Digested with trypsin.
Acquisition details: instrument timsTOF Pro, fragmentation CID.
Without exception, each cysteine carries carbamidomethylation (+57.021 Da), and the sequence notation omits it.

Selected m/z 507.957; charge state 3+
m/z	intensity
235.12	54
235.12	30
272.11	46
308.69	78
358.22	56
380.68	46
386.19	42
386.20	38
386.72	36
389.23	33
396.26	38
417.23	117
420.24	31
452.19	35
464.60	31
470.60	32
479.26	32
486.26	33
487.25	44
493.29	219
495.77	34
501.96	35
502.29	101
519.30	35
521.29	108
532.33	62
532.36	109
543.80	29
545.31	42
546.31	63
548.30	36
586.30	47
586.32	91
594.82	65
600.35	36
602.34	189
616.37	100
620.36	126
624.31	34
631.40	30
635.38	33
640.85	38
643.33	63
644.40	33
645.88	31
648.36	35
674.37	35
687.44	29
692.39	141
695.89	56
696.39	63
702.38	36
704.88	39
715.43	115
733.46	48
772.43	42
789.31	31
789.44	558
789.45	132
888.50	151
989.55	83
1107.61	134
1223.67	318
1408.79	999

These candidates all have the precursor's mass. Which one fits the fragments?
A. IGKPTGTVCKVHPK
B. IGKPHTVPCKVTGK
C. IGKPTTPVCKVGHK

Answer: B (IGKPHTVPCKVTGK). Matched b and y ions by option: 4 for A, 8 for B and 4 for C.

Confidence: 99%
Assigned peaks: 308.69 is b6-H2O(2+); 358.22 is b7-H2O(2+); 386.19 is internal PCK; 396.26 is b4; 486.26 is y9-H2O(2+); 487.25 is b9-NH3(2+); 495.77 is b9(2+); 501.96 is prec-H2O(3+); 502.29 is prec-NH3(3+); 532.36 is y5; 586.30 is internal PCKVT; 600.35 is b11-H2O(2+); 616.37 is b6-H2O; 643.33 is internal PCKVTG; 674.37 is y6-H2O; 692.39 is y6; 695.89 is y13-H2O(2+); 696.39 is y13-NH3(2+); 704.88 is y13(2+); 715.43 is b7-H2O; 789.44 is y7; 888.50 is y8; 989.55 is y9; 1223.67 is y11; 1408.79 is y13